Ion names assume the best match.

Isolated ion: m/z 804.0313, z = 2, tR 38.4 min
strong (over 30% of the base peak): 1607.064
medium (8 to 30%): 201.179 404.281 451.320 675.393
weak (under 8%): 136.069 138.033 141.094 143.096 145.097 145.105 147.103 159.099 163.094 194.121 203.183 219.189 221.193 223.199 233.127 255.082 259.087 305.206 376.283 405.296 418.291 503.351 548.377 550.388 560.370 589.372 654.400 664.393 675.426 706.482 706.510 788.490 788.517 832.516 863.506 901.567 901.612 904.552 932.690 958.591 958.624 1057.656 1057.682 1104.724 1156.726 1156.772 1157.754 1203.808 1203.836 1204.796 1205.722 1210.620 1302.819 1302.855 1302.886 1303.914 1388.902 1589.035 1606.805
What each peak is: y1 +K[iTRAQ8plex] = 451.320; y2 +V = 550.388; y4 +GV = 706.482; b1 +[iTRAQ8plex]-V = 404.281; b2 +V = 503.351; b3 +G = 560.370; b4 +D = 675.393; b5 +L = 788.490; b6 +I = 901.567; b7 +G = 958.591; b8 +V = 1057.656; b9 +V = 1156.726; a1 = 376.283
Putative IDs: {"[iTRAQ8plex]-VVGDLIGVVK[iTRAQ8plex]": "firm"}
Molecular formula: C60[13C]14H131N17[15N]2O19; Monoisotopic mass: 1606.0279 Da; Error: +12.5 ppm; Bonds covered: 9 of 9; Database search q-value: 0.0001

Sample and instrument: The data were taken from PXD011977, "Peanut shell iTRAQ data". Derived from Arachis hypogaea. Recorded for this sample: run type: fraction series; material: shell; extract: high-pH reversed-phase peptide fraction; itraq channels: mixed treatment conditions. Cleavage enzyme: trypsin. These spectra were measured on TripleTOF 5600.